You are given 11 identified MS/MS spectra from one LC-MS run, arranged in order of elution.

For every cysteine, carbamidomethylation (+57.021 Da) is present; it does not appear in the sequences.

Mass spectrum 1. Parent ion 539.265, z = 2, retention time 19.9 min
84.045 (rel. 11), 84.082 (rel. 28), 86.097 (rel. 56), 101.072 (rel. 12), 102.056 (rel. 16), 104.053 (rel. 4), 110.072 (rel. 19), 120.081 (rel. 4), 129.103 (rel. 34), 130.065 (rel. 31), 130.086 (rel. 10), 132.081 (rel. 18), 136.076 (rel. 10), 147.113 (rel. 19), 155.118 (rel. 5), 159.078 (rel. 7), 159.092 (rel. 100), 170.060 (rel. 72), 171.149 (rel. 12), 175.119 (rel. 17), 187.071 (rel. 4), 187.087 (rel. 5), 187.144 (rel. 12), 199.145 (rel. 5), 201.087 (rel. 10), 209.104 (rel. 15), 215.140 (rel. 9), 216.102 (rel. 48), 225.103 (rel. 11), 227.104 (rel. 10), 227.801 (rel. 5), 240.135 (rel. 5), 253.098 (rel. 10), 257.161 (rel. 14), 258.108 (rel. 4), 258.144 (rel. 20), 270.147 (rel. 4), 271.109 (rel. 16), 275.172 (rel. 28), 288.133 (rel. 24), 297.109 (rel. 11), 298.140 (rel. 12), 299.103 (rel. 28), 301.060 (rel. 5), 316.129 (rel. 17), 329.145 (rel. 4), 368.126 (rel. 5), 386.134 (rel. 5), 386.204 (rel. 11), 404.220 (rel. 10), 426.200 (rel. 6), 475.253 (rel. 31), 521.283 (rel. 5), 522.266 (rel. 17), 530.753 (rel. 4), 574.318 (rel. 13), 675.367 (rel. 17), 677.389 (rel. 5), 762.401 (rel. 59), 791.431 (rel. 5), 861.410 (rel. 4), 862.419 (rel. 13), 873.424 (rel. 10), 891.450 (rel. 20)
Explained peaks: y1 +K at 147.113, y2 +Q at 275.172, y3 +E at 404.220, y4 +A at 475.253, y5 +V at 574.318, y6 +T at 675.367, y7 +S at 762.401, y8 +E at 891.450, b2 +WE at 316.129, y1-H2O at 129.103, y1-NH3 at 130.086, y2-H2O at 257.161, y2-NH3 at 258.144, y3-H2O at 386.204, y8-H2O at 873.424, a2 at 288.133, precursor-NH3++ at 530.753, int AEQ at 329.145, immonium E-H2O at 84.045, immonium K-NH3 at 84.082, immonium Q at 101.072, immonium E at 102.056, immonium W at 159.092
Interpretation: WESTVAEQK (confident)
Formula: C47H72N12O17 | Calculated monoisotopic mass: 1076.5138 Da | Protein match: Beta-lactamase domain protein (Pden_4706, A1BB73)

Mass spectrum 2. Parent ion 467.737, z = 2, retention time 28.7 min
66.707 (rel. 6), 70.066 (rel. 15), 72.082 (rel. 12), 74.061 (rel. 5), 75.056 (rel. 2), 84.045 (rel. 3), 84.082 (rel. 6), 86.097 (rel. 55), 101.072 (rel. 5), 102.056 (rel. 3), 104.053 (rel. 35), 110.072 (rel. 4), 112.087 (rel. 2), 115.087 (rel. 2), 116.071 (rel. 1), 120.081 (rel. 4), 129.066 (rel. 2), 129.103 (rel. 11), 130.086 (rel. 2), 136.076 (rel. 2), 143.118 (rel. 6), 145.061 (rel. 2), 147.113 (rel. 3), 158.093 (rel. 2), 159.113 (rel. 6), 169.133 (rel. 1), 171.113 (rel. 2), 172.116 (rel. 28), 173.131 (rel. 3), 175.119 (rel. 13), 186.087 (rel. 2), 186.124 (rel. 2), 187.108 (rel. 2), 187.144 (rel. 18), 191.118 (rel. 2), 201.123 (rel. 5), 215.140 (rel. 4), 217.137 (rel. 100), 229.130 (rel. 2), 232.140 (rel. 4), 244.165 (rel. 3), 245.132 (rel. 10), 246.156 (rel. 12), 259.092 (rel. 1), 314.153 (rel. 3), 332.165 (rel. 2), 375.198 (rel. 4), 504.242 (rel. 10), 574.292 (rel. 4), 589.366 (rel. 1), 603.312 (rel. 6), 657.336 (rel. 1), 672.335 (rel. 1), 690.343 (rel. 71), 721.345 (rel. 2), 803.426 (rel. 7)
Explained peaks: y1 +R at 175.119, y2 +A at 246.156, y3 +E at 375.198, y4 +E at 504.242, y5 +V at 603.312, y6 +S at 690.343, y7 +I at 803.426, b2 +MI at 245.132, b3 +S at 332.165, y1-NH3 at 158.093, y2-NH3 at 229.130, y6-H2O at 672.335, b3-H2O at 314.153, a2 at 217.137, int SV-CO at 159.113, int IS-CO at 173.131, int SV at 187.108, int IS at 201.123, int EE at 259.092, immonium V at 72.082, immonium E-H2O at 84.045, immonium L/I at 86.097, immonium E at 102.056, immonium M at 104.053, immonium R-NH3 at 112.087
Interpretation: MISVEEAR (confident)
Formula: C38H67N11O14S | Calculated monoisotopic mass: 933.4590 Da | Protein match: Molybdopterin molybdenumtransferase (Pden_2141, A1B3Y9)

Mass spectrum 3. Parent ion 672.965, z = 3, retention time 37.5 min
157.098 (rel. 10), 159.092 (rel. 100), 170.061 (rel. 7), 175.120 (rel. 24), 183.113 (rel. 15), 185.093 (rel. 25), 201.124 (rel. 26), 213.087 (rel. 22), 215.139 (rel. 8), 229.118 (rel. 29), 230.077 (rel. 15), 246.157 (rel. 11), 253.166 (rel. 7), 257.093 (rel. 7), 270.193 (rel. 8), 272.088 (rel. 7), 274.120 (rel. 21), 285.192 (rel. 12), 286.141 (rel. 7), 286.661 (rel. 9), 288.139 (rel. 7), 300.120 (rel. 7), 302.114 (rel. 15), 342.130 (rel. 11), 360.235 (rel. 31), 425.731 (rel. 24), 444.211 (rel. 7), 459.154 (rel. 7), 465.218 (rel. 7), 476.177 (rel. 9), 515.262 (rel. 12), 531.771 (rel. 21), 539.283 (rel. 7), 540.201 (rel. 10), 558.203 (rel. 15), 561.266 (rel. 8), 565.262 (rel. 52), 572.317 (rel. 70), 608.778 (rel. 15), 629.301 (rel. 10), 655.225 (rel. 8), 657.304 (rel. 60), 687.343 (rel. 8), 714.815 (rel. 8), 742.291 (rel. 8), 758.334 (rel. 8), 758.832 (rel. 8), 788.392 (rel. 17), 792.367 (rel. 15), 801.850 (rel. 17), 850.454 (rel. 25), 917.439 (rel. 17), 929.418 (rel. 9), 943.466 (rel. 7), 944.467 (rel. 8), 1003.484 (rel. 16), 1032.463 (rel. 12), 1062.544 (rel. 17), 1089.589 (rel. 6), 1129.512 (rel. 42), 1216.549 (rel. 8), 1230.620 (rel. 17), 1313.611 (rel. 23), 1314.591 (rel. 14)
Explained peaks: y1 +R at 175.120, y3 +GK at 360.235, y5 +PD at 572.317, y5++ at 286.661, y6 +D at 687.343, y7 +T at 788.392, y8 +E at 917.439, y9 +D at 1032.463, y10 +P at 1129.512, y10++ at 565.262, y11 +S at 1216.549, y11++ at 608.778, y12 +P at 1313.611, y12++ at 657.304, y13++ +D at 714.815, y14++ +S at 758.334, y15++ +S at 801.850, b2 +ID at 229.118, a2 at 201.124, int PS-CO at 157.098, int PS at 185.093, int DP at 213.087, int WS at 274.120, int SDP at 300.120, int DW at 302.114, int PDE at 342.130, int DWSS at 476.177, int PDETD at 558.203, immonium W at 159.092, y14++ iso1 at 758.832
Interpretation: IDWSSDPSPDETDPDGKR (confident)
Formula: C84H125N23O35 | Calculated monoisotopic mass: 2015.8708 Da | Protein match: Mucoidy inhibitor MuiA family protein (Pden_2776, A1B5R6)

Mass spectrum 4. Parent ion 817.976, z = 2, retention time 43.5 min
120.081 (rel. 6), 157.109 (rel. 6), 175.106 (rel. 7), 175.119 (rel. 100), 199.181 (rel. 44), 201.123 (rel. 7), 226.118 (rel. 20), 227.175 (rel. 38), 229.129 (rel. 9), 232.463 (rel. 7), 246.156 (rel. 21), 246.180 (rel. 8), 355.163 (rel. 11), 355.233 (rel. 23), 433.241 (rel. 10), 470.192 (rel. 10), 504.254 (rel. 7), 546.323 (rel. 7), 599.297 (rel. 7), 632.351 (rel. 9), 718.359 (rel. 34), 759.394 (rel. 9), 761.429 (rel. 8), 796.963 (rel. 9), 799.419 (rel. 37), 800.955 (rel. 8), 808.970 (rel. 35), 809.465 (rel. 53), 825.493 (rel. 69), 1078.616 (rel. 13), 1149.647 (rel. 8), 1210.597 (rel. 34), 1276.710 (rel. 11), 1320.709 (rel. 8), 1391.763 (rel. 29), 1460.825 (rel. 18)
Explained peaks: y1 +R at 175.119, y2 +A at 246.156, y8 at 825.493, y15++ at 761.429, b2 +LI at 227.175, b4 +AG at 355.233, b11++ at 546.323, b13 +NA at 1276.710, b15 +IA at 1460.825, y1-H2O at 157.109, y2-NH3 at 229.129, y10-NH3 at 1078.616, y11-NH3 at 1149.647, y12-NH3++ at 632.351, y13-NH3 at 1320.709, y14-NH3 at 1391.763, a2 at 199.181, precursor-H2O++ at 808.970, precursor-NH3++ at 809.465
Interpretation: LIAGNANRPLANAIAR (confident)
Formula: C70H123N25O20 | Calculated monoisotopic mass: 1633.9376 Da | Protein match: Ribose-phosphate pyrophosphokinase (prs, A1B8P5)

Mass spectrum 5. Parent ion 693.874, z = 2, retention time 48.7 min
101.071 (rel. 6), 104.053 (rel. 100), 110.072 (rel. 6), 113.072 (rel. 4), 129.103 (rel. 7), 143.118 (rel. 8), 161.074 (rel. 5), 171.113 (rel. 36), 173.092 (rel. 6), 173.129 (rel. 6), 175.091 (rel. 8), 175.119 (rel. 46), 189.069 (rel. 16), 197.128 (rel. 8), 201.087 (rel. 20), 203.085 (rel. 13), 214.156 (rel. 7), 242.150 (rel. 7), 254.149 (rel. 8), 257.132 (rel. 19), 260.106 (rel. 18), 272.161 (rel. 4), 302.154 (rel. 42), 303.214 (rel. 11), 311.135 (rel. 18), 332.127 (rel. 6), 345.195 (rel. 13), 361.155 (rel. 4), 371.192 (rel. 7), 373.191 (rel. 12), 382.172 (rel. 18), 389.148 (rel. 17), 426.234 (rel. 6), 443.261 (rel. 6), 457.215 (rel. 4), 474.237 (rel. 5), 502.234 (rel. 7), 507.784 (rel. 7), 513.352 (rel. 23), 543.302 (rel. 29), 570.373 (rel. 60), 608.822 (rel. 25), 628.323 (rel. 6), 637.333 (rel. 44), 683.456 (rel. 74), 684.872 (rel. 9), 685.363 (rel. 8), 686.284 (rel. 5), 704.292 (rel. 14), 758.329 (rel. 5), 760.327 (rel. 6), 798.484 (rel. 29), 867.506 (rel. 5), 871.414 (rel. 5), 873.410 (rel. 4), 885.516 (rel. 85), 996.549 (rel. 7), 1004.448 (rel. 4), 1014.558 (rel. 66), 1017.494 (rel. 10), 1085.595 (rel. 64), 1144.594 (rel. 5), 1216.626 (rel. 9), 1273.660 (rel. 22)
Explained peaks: y1 +R at 175.119, y2 +K at 303.214, y4 +PL at 513.352, y5 +G at 570.373, y6 +L at 683.456, y7 +D at 798.484, y8 +S at 885.516, y8++ at 443.261, y9 +E at 1014.558, y9++ at 507.784, y10 +A at 1085.595, y10++ at 543.302, y11 +M at 1216.626, y11++ at 608.822, y12 +G at 1273.660, y12++ at 637.333, b2 +IG at 171.113, b3 +M at 302.154, b4 +A at 373.191, b5 +E at 502.234, b7 +SD at 704.292, y8-H2O at 867.506, y9-H2O at 996.549, y12-H2O++ at 628.323, b7-H2O at 686.284, a2 at 143.118, a4 at 345.195, a5 at 474.237, precursor-H2O++ at 684.872, precursor-NH3++ at 685.363, int GM-CO at 161.074, int AE-CO at 173.092, int MA-CO at 175.091, int GM at 189.069, int AE at 201.087, int MA at 203.085, int GMA at 260.106, int MAE at 332.127, int GMAE at 389.148, immonium M at 104.053
Interpretation: IGMAESDLGPLKR (confident)
Formula: C59H103N17O19S | Calculated monoisotopic mass: 1385.7337 Da | Protein match: Invasion associated locus B family protein (Pden_1381, A1B1T8)

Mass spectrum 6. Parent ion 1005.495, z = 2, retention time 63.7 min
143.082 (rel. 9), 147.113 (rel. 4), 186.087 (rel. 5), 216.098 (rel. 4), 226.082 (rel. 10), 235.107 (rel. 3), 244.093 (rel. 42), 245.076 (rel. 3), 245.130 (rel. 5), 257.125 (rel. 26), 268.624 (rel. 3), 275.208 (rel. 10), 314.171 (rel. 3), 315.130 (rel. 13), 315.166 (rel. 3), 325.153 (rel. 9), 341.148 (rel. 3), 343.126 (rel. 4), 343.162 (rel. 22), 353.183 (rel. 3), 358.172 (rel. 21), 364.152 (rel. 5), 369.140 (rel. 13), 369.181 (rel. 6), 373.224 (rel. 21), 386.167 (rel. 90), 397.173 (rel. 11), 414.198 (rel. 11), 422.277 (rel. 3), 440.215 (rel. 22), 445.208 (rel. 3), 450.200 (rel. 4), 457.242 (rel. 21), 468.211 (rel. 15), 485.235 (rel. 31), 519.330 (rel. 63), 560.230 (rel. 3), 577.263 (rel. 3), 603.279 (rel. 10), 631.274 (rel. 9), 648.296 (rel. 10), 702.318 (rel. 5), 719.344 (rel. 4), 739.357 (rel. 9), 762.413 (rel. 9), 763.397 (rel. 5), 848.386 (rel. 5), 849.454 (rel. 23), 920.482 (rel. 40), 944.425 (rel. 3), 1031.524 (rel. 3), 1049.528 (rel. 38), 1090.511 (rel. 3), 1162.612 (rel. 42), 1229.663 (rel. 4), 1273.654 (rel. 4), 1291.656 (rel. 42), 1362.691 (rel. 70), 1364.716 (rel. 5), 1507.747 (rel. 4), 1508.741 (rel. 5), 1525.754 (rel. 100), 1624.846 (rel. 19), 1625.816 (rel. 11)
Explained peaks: y1 +K at 147.113, y2 +K at 275.208, y3 +F at 422.277, y4 +P at 519.330, y6 +NE at 762.413, y7 +S at 849.454, y8 +A at 920.482, y9 +E at 1049.528, y10 +L at 1162.612, y11 +E at 1291.656, y12 +A at 1362.691, y13 +Y at 1525.754, b2 +AA at 143.082, b3 +N at 257.125, b4 +E at 386.167, b5 +V at 485.235, b6 +Y at 648.296, b7 +A at 719.344, b8 +E at 848.386, b10 +LE at 1090.511, y9-H2O at 1031.524, y11-H2O at 1273.654, y13-H2O at 1507.747, y13-NH3 at 1508.741, b4-NH3 at 369.140, b5-NH3 at 468.211, b6-NH3 at 631.274, b7-NH3 at 702.318, a4 at 358.172, a5 at 457.242, int AN at 186.087, int NE-CO at 216.098, int NE-H2O at 226.082, int YA at 235.107, int NE at 244.093, int PF at 245.130, int AEL at 314.171, int ANE at 315.130, int NEV-H2O at 325.153, int NEP at 341.148, int NEV at 343.162, int YAE at 364.152, int PFK at 373.224, int ANEV at 414.198
Interpretation: AANEVYAELEASNEPFKK (confident)
Formula: C89H136N22O31 | Calculated monoisotopic mass: 2008.9742 Da | Protein match: TRAP dicarboxylate transporter-DctP subunit (Pden_1563, A1B2B9)

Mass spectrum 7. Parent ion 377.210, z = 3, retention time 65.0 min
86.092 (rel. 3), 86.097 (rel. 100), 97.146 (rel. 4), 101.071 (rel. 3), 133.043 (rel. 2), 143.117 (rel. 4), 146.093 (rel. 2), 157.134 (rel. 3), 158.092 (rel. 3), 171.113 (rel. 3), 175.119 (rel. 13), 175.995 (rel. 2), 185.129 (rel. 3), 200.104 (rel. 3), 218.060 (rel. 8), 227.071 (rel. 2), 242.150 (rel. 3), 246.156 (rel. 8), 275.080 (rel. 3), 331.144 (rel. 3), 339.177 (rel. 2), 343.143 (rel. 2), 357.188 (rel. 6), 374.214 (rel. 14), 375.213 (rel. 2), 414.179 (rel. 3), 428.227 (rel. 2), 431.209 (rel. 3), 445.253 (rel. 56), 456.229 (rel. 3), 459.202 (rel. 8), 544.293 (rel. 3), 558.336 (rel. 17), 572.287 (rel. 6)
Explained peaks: y1 +R at 175.119, y2 +A at 246.156, y3 +Q at 374.214, y4 +A at 445.253, y5 +L at 558.336, b2 +GC at 218.060, b3 +G at 275.080, b5 +LA at 459.202, b6 +L at 572.287, y1-NH3 at 158.092, y3-NH3 at 357.188, y4-NH3 at 428.227, a5 at 431.209, a6 at 544.293, int GL-CO at 143.117, int LA-CO at 157.134, int GL at 171.113, int LA at 185.129, int AQ at 200.104, int GLA at 242.150, int CGL at 331.144, immonium L/I at 86.097, immonium Q at 101.071, immonium C(cam) at 133.043
Interpretation: GCGLALLAQAR (confident)
Formula: C47H84N16O14S | Calculated monoisotopic mass: 1128.6074 Da | Protein match: Endoribonuclease L-PSP (Pden_2736, A1B5M6)

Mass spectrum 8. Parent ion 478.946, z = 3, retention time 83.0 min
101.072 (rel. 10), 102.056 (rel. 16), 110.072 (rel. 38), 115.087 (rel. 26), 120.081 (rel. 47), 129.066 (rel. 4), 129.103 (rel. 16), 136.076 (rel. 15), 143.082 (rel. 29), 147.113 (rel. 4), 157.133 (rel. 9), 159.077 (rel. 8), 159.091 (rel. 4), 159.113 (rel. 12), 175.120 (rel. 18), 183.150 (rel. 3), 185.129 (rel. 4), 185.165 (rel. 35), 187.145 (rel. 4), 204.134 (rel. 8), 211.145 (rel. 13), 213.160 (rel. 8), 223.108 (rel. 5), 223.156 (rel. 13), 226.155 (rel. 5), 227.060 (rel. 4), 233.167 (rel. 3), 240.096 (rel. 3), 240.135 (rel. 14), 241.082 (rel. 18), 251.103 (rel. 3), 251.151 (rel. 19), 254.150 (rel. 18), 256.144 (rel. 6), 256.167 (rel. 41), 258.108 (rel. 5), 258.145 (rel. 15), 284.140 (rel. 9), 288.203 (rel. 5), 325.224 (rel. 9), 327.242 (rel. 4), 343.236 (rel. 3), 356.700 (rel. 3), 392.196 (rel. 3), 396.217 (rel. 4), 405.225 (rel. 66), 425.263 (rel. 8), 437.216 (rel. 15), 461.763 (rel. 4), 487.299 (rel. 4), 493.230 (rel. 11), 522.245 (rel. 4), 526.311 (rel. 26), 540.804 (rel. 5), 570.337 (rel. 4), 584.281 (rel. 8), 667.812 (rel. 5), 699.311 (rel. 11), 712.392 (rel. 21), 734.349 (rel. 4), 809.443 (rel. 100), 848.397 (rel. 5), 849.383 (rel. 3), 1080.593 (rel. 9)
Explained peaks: y1 +R at 175.120, y2 +I at 288.203, y3 +H at 425.263, y4 +T at 526.311, y5 +W at 712.392, y5++ at 356.700, y6 +P at 809.443, y6++ at 405.225, y7++ +L at 461.763, y9 +GT at 1080.593, y9++ at 540.804, b2 +AA at 143.082, b3 +L at 256.167, y6-H2O++ at 396.217, a2 at 115.087, int AL-CO at 157.133, int GT at 159.077, int LP-CO at 183.150, int AL at 185.129, int LV-CO at 185.165, int LP at 211.145, int LV at 213.160, int HI-CO at 223.156, int VGT-H2O at 240.135, int HI at 251.151, int PW-CO at 256.144, int VGT at 258.145, int PW at 284.140, int PWTH at 522.245, immonium H at 110.072, immonium W at 159.091
Interpretation: AALVGTLPWTHIR (confident)
Formula: C67H107N19O16 | Calculated monoisotopic mass: 1433.8143 Da | Protein match: DNA alkylation repair protein (Pden_2256, A1B4A4)

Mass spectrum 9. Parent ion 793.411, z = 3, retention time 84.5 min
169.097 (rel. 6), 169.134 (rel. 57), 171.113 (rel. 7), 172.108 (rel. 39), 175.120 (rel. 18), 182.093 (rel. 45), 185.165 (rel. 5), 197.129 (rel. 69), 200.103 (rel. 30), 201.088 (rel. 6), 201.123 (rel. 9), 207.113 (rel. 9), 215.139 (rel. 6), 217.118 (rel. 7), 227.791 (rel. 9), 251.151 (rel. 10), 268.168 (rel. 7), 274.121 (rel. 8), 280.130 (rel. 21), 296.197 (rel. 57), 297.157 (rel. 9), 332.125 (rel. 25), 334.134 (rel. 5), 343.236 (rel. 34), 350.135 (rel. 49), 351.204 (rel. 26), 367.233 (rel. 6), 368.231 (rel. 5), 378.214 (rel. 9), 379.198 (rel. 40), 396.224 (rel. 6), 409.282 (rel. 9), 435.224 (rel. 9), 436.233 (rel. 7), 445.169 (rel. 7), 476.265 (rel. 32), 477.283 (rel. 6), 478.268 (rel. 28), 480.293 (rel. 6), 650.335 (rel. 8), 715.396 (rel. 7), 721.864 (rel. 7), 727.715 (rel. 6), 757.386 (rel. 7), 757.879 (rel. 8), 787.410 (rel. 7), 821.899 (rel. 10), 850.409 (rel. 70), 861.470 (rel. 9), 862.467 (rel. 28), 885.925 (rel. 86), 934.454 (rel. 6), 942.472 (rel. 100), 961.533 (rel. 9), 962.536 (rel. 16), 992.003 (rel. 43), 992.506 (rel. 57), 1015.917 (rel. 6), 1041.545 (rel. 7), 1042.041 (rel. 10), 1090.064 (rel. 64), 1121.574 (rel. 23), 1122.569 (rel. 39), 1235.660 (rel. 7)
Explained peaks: y1 +R at 175.120, y4 +MIG at 476.265, y12++ at 721.864, y13++ +A at 757.386, y14++ +E at 821.899, y15++ +G at 850.409, y16++ +A at 885.925, y17++ +I at 942.472, y18++ +V at 992.003, y19++ +V at 1041.545, y20++ +P at 1090.064, b2 +QA at 200.103, b3 +P at 297.157, b4 +V at 396.224, b2-H2O at 182.093, b3-NH3 at 280.130, b4-H2O at 378.214, b4-NH3 at 379.198, b5-H2O at 477.283, b5-NH3 at 478.268, a2 at 172.108, a4 at 368.231, precursor-H2O+++ at 787.410, int AP at 169.097, int PV-CO at 169.134, int IG at 171.113, int PV at 197.129, int EA at 201.088, int APV at 268.168, int PVV at 296.197, int APVV at 367.233, int PVVI at 409.282, y18++ iso1 at 992.506, y19++ iso1 at 1042.041
Interpretation: QAPVVIAGEAHWAGFRPDMIGR (confident)
Formula: C107H164N32O28S | Calculated monoisotopic mass: 2377.2114 Da | Protein match: Glutaredoxin-like protein NrdH (Pden_4375, A1BA95)

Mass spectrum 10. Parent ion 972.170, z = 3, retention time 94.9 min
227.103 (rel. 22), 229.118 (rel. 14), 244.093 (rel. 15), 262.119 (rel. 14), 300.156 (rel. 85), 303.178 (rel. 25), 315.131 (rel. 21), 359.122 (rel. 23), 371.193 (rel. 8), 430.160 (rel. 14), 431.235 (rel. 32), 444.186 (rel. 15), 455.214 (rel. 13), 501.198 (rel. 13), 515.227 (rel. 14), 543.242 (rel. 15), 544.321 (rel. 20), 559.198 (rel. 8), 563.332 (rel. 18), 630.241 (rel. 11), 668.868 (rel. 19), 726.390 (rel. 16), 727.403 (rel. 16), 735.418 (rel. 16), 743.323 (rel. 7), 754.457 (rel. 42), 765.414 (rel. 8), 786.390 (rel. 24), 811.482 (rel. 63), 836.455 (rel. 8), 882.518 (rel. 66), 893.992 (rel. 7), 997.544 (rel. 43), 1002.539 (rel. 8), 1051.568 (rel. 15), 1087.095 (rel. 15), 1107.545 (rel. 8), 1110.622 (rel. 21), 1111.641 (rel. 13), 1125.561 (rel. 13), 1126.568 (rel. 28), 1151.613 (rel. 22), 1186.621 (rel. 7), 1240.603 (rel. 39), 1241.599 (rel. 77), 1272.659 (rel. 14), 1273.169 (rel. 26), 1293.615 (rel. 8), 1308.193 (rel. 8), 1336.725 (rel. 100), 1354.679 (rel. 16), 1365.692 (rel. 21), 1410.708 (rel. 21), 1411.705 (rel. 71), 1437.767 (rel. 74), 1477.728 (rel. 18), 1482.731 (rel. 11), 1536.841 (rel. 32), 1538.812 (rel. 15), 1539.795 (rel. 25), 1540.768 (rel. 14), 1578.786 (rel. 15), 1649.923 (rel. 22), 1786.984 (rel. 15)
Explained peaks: y4 at 431.235, y5 +L at 544.321, y7 +PI at 754.457, y8 +G at 811.482, y9 +A at 882.518, y10 +D at 997.544, y11 +L at 1110.622, y13 +PE at 1336.725, y13++ at 668.868, y14 +T at 1437.767, y15 +V at 1536.841, y16 +L at 1649.923, y17 +H at 1786.984, y17++ at 893.992, y24++ at 1186.621, y26++ +GD at 1272.659, y28++ +DA at 1365.692, b3 +AID at 300.156, b4 +A at 371.193, b6 +GD at 543.242, b8 +AE at 743.323, b16 at 1477.728, b17 +T at 1578.786, int PE at 227.103, int ID at 229.118, int DAG at 244.093, int AGDA at 315.131, int DAGD at 359.122, int PELD at 455.214, y26++ iso1 at 1273.169
Interpretation: AIDAGDAEAGASVHLVTPELDAGPILGQAR (confident)
Formula: C125H204N36O44 | Calculated monoisotopic mass: 2913.4832 Da | Protein match: Phosphoribosylglycinamide formyltransferase (purN, A1B8Z9)

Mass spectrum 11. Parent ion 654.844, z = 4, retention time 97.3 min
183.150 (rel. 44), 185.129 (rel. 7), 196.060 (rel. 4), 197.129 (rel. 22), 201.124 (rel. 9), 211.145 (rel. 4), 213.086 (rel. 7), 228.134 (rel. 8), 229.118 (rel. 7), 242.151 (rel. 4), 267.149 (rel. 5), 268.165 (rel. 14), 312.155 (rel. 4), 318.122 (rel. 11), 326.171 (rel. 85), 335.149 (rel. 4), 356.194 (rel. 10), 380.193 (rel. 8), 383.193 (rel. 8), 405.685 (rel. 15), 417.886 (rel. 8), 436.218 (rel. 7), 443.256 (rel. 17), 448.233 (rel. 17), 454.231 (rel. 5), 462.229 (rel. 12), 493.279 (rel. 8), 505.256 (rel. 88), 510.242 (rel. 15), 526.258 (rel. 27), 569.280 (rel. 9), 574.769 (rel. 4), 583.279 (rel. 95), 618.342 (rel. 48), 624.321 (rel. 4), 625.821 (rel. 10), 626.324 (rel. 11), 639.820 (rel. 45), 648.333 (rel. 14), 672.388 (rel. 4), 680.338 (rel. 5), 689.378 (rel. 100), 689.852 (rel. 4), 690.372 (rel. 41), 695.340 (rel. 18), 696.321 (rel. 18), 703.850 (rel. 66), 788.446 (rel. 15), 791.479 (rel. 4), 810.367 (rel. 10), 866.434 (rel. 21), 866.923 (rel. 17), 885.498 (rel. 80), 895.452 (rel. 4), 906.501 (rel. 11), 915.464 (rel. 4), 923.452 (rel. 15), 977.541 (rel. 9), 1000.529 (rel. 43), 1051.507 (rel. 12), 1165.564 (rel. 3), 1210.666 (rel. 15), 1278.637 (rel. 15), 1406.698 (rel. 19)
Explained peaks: y2 +CR at 335.149, y3 +L at 448.233, y4 +G at 505.256, y5 +L at 618.342, y6 +A at 689.378, y7 +V at 788.446, y8 +P at 885.498, y8++ at 443.256, y9 +D at 1000.529, y11 +PI at 1210.666, b4 at 510.242, b5 +W at 696.321, b6 +N at 810.367, b6++ at 405.685, b7 +I at 923.452, b7++ at 462.229, b8 +Q at 1051.507, b8++ at 526.258, b9 +N at 1165.564, b9++ at 583.279, b10 +I at 1278.637, b10++ at 639.820, b11 +Q at 1406.698, b11++ at 703.850, b14++ +PID at 866.434, y2-NH3 at 318.122, b9-NH3++ at 574.769, b11-NH3++ at 695.340, a7 at 895.452, int PI-CO at 183.150, int AL at 185.129, int PV at 197.129, int ID-CO at 201.124, int PI at 211.145, int DP at 213.086, int NI at 228.134, int ID at 229.118, int IQ at 242.151, int PVA at 268.165, int DPV at 312.155, int PID at 326.171, int NIQ at 356.194, int DPVA at 383.193, int QPID at 454.231
Interpretation: DRTHWNIQNIQPIDPVALGLCR (confident)
Formula: C114H182N36O33S | Calculated monoisotopic mass: 2615.3391 Da | Protein match: DUF1013 domain-containing protein (Pden_2258, A1B4A6)

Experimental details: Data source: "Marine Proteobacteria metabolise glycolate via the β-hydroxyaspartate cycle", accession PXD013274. This one is from Paracoccus denitrificans PD1222. Conditions of this sample: strain: PD1222; material: cells; time: mid-exponential phase; extract: SDS lysate, tryptic peptides (SP3). Protein digestion was performed with trypsin. Data acquired on Q Exactive.